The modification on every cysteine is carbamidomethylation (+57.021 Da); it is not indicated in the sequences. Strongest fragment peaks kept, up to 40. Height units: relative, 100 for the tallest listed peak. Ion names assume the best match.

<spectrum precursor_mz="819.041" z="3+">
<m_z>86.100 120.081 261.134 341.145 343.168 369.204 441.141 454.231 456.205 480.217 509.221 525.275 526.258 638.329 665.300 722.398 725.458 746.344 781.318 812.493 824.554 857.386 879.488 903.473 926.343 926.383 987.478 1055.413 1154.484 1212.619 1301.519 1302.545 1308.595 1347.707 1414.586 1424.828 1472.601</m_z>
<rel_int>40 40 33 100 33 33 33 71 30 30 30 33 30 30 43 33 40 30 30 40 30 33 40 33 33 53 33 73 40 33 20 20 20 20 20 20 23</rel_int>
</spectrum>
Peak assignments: [(926.383, "y7+"), (1055.413, "y8+"), (1154.484, "y9+"), (857.386, "b9+"), (120.081, "imm(F)")]
Peptide candidates:
  AMSGAVPQDLAIFVEFDGCNWK - 0.60
Neutral mass: 2454.101 Da

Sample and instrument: Sample species: Homo sapiens. The sample: strain: 201B7 induced pluripotent stem cell line (passage 32); material: cell lysate tryptic digest. Proteolysis was carried out with trypsin. Acquisition was done on TripleTOF 5600.